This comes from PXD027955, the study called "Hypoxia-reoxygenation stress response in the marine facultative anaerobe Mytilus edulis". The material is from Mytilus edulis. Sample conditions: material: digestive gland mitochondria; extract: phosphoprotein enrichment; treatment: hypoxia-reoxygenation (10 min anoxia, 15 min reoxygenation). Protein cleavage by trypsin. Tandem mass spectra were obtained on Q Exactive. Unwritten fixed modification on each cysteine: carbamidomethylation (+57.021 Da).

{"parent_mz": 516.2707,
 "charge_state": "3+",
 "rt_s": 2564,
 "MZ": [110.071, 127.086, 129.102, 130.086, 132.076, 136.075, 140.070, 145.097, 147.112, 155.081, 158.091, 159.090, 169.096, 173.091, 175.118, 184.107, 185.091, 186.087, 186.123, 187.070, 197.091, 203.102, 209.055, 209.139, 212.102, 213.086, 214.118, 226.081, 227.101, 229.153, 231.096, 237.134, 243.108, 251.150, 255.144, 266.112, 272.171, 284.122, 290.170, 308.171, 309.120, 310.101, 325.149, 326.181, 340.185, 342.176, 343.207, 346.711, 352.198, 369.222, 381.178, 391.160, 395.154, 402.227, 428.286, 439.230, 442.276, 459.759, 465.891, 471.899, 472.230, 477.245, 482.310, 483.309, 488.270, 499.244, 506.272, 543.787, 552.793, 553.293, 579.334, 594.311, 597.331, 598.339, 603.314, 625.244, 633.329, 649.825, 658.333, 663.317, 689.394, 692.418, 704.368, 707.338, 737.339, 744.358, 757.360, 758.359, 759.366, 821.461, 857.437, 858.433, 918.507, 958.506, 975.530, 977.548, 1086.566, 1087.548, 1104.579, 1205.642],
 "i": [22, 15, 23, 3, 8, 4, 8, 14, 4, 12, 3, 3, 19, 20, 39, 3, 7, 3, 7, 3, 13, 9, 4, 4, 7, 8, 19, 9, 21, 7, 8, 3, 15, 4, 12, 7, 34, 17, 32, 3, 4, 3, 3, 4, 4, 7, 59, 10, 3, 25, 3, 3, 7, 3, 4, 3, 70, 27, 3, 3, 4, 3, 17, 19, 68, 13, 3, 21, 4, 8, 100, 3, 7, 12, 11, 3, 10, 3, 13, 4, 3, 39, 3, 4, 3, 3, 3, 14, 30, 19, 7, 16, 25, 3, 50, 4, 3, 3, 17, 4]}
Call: VNQTEGPELHVAPR
Match probability: 99%
PTMs: none
Error: +0.2 ppm
Matched intensity: 70%
Bond coverage: 12 of 13
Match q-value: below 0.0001
Ion assignments: immonium H 110.07, int(GP-CO) 127.09, int(GP) 155.08, y(1)-NH3 158.09, int(AP) 169.10, y(1) 175.12, a(2) 186.12, int(EG) 187.07, b(2)-NH3 197.09, int(TE-CO) 203.10, int(HV-CO) 209.14, int(TE-H2O) 213.09, b(2) 214.12, int(PE) 227.10, int(TE) 231.10, int(HV) 237.13, int(NQ) 243.11, int(LH) 251.15, y(2)-NH3 255.14, int(EGP-H2O) 266.11, y(2) 272.17, int(EGP) 284.12, y(5)^2+ 290.17, int(HVA) 308.17, b(3)-NH3 325.15, y(3)-NH3 326.18, int(PEL) 340.19, b(3) 342.18, y(3) 343.21, y(6)^2+ 346.71, y(7)-H2O^2+ 402.23, y(4) 442.28, y(8)^2+ 459.76, int(PELH) 477.25, y(9)^2+ 488.27, y(10)-H2O^2+ 543.79, y(10)^2+ 552.79, y(5) 579.33, y(11)-H2O^2+ 594.31, y(11)^2+ 603.31, y(12)-H2O^2+ 658.33, y(6) 692.42, y(7) 821.46, y(8) 918.51, y(9)-NH3 958.51, y(9) 975.53, y(10)-H2O 1086.57, y(10)-NH3 1087.55, y(10) 1104.58
Further peaks fit a co-eluting peptide: TAVCDIPPR, 2+, precursor 514.76. Ions: b(2) 173.09, y(3) 369.22, y(4) 482.31, y(5) 597.33, y(6) 757.36